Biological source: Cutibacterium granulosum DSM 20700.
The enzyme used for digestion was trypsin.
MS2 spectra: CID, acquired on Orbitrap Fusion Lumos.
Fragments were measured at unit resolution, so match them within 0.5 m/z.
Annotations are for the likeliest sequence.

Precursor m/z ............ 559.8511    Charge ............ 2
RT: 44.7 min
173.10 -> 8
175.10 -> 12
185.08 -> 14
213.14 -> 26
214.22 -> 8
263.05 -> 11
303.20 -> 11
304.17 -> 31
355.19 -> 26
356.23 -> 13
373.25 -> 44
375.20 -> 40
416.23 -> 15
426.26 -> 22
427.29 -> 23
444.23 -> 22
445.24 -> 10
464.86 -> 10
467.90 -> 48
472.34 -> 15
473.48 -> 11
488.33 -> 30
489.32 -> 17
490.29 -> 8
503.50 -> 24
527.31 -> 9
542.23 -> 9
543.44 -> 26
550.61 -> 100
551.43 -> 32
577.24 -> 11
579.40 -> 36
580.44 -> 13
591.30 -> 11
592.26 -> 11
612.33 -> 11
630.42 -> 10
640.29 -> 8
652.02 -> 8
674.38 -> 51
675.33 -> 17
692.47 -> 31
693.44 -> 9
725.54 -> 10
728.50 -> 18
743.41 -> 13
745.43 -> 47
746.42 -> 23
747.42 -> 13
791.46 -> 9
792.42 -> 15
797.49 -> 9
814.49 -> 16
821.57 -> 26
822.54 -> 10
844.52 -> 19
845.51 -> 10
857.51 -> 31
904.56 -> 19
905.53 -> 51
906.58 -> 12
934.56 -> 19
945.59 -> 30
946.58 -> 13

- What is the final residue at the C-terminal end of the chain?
  The residue is arginine (R).

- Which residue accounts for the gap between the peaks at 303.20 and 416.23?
  The gap equals 113.03 and corresponds to leucine or isoleucine (L/I), which has a residue mass of 113.08.

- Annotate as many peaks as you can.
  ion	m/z
y1	175.10
b2	185.08
y2	303.20
y3	416.23
b4	427.29
y7^2+	467.90
y8^2+	503.50
prec-H2O^2+	550.61
y4	579.40
y4 isotope	580.44
y5	692.47
y5 isotope	693.44
y6	821.57
y6 isotope	822.54
y7	934.56

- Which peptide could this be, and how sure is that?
  IALELYLKR
Confidence: very strong, 99%

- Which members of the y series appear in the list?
  y1, y2, y3, y4, y5, y6, y7 and y8.